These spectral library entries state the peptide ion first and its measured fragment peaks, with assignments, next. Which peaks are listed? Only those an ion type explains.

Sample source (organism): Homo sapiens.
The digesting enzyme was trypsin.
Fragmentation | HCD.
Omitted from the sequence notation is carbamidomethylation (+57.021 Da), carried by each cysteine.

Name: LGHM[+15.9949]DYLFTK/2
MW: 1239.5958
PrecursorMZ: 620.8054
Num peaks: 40
110.0717 83 Imm-H
120.0810 46 Imm-F
129.1023 63 y(1)-H2O+
130.0864 39 y(1)-NH3+
136.0759 13 Imm-Y
147.1128 61 y(1)+
167.0927 9 int(GH-CO)
195.0878 33 int(GH)
230.1501 24 y(2)-H2O+
248.1606 97 y(2)+
249.1235 8 int(FT)
280.1769 7 a(3)+
285.1026 9 int(HM[+15.9949])
290.1618 13 b(3)-H2O+
308.1715 62 b(3)+
395.2288 44 y(3)+
400.1308 10 int(HM[+15.9949]D)
426.1334 11 int(M[+15.9949]DY)
455.2112 10 b(4)+
503.7531 100 y(8)-CH4SO++
508.3180 11 y(4)+
532.2653 38 y(9)-CH4SO++
535.7534 91 y(8)++
552.2234 7 b(5)-H2O+
564.2651 42 y(9)++
570.2363 11 b(5)+
588.8065 64 prec-CH4SO++
611.8018 10 prec-H2O++
612.2899 13 prec-NH3++
669.3006 20 b(6)-CH4SO+
671.3786 30 y(5)+
733.2962 28 b(6)+
782.3828 22 b(7)-CH4SO+
786.4026 41 y(6)+
818.3896 8 a(7)+
846.3798 36 b(7)+
869.4396 67 y(7)-CH4SO+
929.4486 16 b(8)-CH4SO+
933.4369 39 y(7)+
993.4498 20 b(8)+
Certainty: firm

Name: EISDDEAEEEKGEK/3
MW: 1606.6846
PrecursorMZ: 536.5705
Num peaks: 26
102.0556 36 a(1)+
129.1025 30 y(1)-H2O+
130.0867 10 y(1)-NH3+
147.1132 23 y(1)+
215.1394 83 a(2)+
225.1231 17 b(2)-H2O+
243.1337 11 b(2)+
312.1540 14 b(3)-H2O+
316.1155 6 int(DEA)
318.0922 31 int(SDD)
333.1779 14 y(3)+
360.1048 6 int(DDE)
460.2224 30 y(8)++
461.2732 11 y(4)+
515.7391 18 y(9)-H2O++
524.7428 17 y(9)++
582.2591 52 y(10)++
590.3135 11 y(5)+
630.7673 14 y(11)-H2O++
639.7709 37 y(11)++
674.2812 27 y(12)-H2O++
683.2862 100 y(12)++
701.3441 7 y(6)-H2O+
719.3636 18 y(6)+
848.3982 26 y(7)+
919.4338 31 y(8)+
Certainty: firm

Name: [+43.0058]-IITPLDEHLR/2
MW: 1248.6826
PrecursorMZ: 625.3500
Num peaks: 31
102.0557 8 Imm-E
110.0717 24 Imm-H
112.0874 6 Imm-R-NH3
129.1025 100 a(1)+
157.0973 96 b(1)+
171.1131 6 int(TP-CO)
175.1191 41 y(1)+
183.1494 21 int(PL-CO)
187.1445 10 int(IT-CO)
199.1081 5 int(TP)
211.1428 10 int(PL)
215.1394 12 int(IT)
242.1867 6 a(2)+
270.1812 49 b(2)+
288.2018 6 y(2)+
326.1733 4 int(PLD)
353.2208 2 b(3)-H2O+
371.2285 5 b(3)+
425.2640 17 y(3)+
431.2324 3 y(7)-H2O++
440.2383 40 y(7)++
490.7621 6 y(8)++
554.3048 35 y(4)+
592.2731 3 int(PLDEH)
669.3319 35 y(5)+
705.3556 6 int(PLDEHL)
782.4164 21 y(6)+
862.4442 5 y(7)-NH3+
879.4685 94 y(7)+
980.5149 26 y(8)+
1093.6033 9 y(9)+
Certainty: firm

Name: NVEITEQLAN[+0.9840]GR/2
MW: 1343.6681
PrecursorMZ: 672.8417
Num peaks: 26
101.0713 7 Imm-Q
102.0553 11 Imm-E
158.0916 4 y(1)-NH3+
175.1189 25 y(1)+
186.1235 100 a(2)+
187.1424 3 int(IT-CO)
197.0917 13 b(2)-NH3+
197.1281 5 int(IT-H2O)
201.1224 5 int(VE-CO)
214.1184 78 b(2)+
215.1384 8 int(IT)
229.1170 5 int(VE)
232.1401 74 y(2)+
243.1330 4 int(EI)
326.1322 4 b(3)-NH3+
343.1610 39 b(3)+
347.1670 24 y(3)+
418.2036 14 y(4)+
531.2878 11 y(5)+
642.3186 8 y(6)-NH3+
659.3450 14 y(6)+
788.3898 15 y(7)+
889.4376 40 y(8)+
1002.5221 18 y(9)+
1113.5328 4 b(10)+
1131.5618 33 y(10)+
Certainty: firm

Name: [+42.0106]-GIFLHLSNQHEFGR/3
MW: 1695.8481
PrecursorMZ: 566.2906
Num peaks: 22
101.0709 5 Imm-Q
110.0715 100 Imm-H
120.0808 81 Imm-F
175.1179 4 y(1)+
185.1280 4 a(2)+
201.1226 5 int(LS)
213.1227 12 b(2)+
223.1549 14 int(LH-CO)
232.1397 3 y(2)+
251.1505 28 int(LH)
360.1902 11 b(3)+
379.2073 18 y(3)+
398.2189 10 int(FLH)
495.5795 3 y(12)+++
508.2454 20 y(4)+
612.7932 18 y(10)++
645.3065 14 y(5)+
660.8283 5 y(11)-NH3++
661.3348 6 y(11)-NH3++ isotope
669.3405 5 y(11)++
974.4299 21 y(8)+
1087.5183 13 y(9)+
Certainty: firm